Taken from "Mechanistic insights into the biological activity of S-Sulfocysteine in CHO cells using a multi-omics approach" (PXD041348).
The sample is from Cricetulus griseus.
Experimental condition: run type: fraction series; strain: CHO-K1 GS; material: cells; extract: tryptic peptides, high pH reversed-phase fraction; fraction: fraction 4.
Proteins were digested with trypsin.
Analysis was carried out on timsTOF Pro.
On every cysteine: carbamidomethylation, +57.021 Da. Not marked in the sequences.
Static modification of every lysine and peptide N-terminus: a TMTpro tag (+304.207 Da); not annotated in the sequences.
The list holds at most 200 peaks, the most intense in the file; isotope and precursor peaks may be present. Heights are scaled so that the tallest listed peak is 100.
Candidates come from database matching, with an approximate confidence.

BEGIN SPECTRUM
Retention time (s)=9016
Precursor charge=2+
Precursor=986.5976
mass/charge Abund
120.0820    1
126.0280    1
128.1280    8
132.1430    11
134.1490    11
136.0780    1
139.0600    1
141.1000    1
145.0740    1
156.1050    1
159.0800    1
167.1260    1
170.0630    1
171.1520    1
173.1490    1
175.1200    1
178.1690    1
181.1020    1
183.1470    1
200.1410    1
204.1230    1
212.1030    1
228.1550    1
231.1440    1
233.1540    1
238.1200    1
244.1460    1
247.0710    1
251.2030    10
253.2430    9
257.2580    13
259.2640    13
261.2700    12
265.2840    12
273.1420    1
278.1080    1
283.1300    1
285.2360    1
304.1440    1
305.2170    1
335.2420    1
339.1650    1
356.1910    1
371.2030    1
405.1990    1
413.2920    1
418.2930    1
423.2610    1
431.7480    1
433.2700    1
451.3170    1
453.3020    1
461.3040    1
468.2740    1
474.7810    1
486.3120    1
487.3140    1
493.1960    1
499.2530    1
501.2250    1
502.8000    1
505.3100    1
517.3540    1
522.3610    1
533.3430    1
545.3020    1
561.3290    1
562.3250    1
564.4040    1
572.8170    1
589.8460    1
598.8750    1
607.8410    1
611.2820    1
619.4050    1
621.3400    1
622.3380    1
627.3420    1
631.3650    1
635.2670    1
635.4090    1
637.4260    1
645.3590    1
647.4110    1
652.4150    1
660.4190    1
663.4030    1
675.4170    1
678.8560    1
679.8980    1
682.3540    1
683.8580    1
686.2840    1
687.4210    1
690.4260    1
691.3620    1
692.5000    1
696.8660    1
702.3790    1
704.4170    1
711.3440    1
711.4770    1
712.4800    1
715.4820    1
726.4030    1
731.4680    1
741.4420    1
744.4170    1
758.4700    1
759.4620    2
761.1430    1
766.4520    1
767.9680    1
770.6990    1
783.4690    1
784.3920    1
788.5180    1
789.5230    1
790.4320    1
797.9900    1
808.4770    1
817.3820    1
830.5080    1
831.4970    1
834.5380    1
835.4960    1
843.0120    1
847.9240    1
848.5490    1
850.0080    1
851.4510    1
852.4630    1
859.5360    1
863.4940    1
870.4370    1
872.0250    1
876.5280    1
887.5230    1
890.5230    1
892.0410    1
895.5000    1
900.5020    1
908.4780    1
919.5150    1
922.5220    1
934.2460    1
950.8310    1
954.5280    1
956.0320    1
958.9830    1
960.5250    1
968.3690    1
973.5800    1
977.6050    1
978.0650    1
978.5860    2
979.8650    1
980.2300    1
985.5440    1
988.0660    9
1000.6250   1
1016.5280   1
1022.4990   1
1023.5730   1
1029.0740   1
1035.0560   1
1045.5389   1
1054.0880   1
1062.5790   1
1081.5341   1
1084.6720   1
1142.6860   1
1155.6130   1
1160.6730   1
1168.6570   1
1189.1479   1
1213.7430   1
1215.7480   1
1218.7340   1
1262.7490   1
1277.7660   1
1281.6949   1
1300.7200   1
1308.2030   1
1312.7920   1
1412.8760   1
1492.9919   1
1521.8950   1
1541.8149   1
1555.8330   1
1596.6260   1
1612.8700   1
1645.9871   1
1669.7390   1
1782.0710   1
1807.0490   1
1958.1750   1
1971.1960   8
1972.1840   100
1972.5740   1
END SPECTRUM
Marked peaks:
451.3170  y1 +K
564.4040  y2 +I
711.4770  y3 +F
1142.6860  y7
1213.7430  y8 +A
1312.7920  y9 +V
433.2700  b1 +Q
561.3290  b2 +Q
759.4620  b4 +VV
830.5080  b5 +A
887.5230  b6 +G
1000.6250  b7 +I
1521.8950  b11
533.3430  a2
859.5360  a6
977.6050  precursor-H2O^2
978.0650  precursor-NH3^2
1972.1840  precursor
120.0820  F immonium
305.2170  cleaved tag
128.1280  reporter
132.1430  reporter
134.1490  reporter
712.4800  y3 isotope
Hits:
1. QQVVAGINFFIK (confidence 60%)
Measured neutral mass: 1971.181 Da